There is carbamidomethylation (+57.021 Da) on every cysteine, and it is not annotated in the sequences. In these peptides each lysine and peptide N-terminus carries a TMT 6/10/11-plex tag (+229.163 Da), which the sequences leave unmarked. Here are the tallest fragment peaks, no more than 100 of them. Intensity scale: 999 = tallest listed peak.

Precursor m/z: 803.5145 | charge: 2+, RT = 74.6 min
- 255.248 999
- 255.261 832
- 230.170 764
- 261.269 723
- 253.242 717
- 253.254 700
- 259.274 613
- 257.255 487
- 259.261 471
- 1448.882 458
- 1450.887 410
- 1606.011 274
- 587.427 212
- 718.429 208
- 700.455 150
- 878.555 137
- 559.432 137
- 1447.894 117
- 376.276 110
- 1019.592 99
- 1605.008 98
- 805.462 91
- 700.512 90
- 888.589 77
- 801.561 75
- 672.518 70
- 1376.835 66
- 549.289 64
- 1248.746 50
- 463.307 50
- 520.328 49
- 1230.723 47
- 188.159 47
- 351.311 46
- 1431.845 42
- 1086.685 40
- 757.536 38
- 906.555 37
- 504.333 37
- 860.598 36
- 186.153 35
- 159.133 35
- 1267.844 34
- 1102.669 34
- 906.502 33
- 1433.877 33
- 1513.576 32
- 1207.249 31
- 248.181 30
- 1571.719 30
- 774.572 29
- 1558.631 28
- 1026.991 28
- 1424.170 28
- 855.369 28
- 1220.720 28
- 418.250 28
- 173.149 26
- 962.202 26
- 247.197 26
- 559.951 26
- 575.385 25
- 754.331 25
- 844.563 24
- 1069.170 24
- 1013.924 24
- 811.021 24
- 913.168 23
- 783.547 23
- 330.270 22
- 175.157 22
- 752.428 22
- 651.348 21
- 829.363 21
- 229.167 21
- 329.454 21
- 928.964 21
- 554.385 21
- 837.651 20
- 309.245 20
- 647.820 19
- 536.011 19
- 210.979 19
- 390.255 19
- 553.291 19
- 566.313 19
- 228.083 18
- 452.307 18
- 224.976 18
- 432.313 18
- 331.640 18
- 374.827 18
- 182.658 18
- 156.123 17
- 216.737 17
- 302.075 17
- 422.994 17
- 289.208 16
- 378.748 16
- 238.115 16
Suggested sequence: KLTSPTGSK, 90%
PTMs: only the fixed ones
Elemental formula: C63[13C]12H131N14[15N]3O20
Calculated monoisotopic mass: 1605.0070 Da
Backbone bonds with an ion: 7 of 8
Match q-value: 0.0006
Source protein: Prohibitin (MGAL_10B003470, A0A8B6BJW5)
Location: 89-97
Neutral mass: 1605.014 Da
Order taken from the database: P5-T6
Marked peaks:
230.170 cleaved tag
376.276 y1
463.307 y2
520.328 y3
559.432 a1
587.427 b1
672.518 a2
700.512 b2
718.429 y5
783.547 b3-H2O
801.561 b3
805.462 y6
860.598 a4
888.589 b4
906.502 y7
1019.592 y8
1086.685 b6
1606.011 precursor

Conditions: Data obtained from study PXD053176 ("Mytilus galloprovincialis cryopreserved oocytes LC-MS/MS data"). Sample species: Mytilus galloprovincialis. Sample details: material: oocytes; multiplexed conditions: seawater control, DMSO 1.5 M, ethylene glycol 1.5 M, each cryoprotectant with flash freezing or monitored slow freezing; fraction: 8. enzyme=trypsin. Which instrument? LTQ Orbitrap Elite.